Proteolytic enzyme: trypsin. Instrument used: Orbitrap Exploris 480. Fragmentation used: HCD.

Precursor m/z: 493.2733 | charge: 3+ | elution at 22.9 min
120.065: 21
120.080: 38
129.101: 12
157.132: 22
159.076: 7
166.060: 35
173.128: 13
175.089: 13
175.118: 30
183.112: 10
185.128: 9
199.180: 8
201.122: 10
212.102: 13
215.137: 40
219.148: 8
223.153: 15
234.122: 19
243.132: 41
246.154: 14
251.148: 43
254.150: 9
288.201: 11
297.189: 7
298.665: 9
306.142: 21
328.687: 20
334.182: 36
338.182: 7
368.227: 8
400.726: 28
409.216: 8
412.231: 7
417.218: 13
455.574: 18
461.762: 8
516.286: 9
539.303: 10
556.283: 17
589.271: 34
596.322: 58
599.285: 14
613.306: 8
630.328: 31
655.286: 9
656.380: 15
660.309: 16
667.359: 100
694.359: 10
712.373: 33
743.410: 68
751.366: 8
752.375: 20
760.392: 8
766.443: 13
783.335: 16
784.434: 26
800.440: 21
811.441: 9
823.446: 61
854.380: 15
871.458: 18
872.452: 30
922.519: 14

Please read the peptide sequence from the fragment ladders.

The precursor at m/z 493.2733, charge 3+, has a neutral mass of 1476.798 Da.

Here is the y series, read from the C-terminus and starting from water plus a proton (19.018):
y1 175.118: +156.100 = R
y2 288.201: +113.083 = L/I
y4 539.303: +251.102 = possibly H + N (order not shown)
y5 596.322: +57.019 = G
y6 667.359: +71.037 = A
y? 823.446: +156.087 = possibly R, or G + V (order not shown)
y? 922.519: +99.073 = V
From the final y ion to the whole peptide (MH+): 555.29 = a gap, not read here

b-ion series, N-terminus onward, starting at 1.007 (a proton):
b2 251.148: +250.141 = possibly H + L/I (order not shown)
b3 338.182: +87.034 = S
b4 409.216: +71.034 = A
b5 556.283: +147.067 = F
b? 712.373: +156.090 = possibly R, or G + V (order not shown)
b? 811.441: +99.068 = V

Between the cleavages of b 712.373 and y 823.446, by the precursor mass: 57.01 = G

Combined: [250.141 Da]SAFVGVAG[251.102 Da]LR. These steps give only the mass of each gap. L = Leu or Ile.

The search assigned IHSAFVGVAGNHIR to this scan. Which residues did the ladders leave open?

250.141 Da is IH, whose residues add up to 250.143.
251.102 Da is NH, whose residues add up to 251.102.
The whole peptide comes to 1476.795 Da, against 1476.798 measured.

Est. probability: 0.99
Fragment matches: 120.080 immonium F, 159.076 SA internal, 175.118 y1+, 223.153 a2+, 251.148 b2+, 288.201 y2+, 298.665 y5++, 306.142 SAF internal, 334.182 y6++, 338.182 b3+, 409.216 b4+, 412.231 y8++, 455.574 y13+++, 461.762 y9++, 539.303 y4+, 556.283 b5+, 596.322 y5+, 667.359 y6+, 694.359 b7-H2O+, 712.373 b7+, 811.441 b8+, 823.446 y8+, 922.519 y9+